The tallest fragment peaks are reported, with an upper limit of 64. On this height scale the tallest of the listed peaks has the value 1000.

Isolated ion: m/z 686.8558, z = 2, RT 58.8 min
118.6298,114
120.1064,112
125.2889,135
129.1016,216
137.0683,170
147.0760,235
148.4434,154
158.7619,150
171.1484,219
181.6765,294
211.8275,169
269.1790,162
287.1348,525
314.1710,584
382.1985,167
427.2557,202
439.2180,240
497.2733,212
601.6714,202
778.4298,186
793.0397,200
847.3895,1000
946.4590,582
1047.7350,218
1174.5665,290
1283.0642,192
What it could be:
1) VVDIVGNEDAVSR (prob. 90%)
Elemental formula: C57H97N17O22
Precursor mass error: -1.7 ppm
Taxon: Arabidopsis thaliana
Precursor neutral mass: 1371.697 Da
Assignments: 171.1484 a2 | 314.1710 b3 | 427.2557 b4 | 847.3895 y8 | 946.4590 y9 | 1174.5665 y11

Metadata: The biological source of the sample is Arabidopsis thaliana. Experimental condition: material: leaf; extract: anti-GFP immunoprecipitate, on-bead tryptic digest. Digestion was done with trypsin. Measurements were performed with LTQ Orbitrap as the instrument.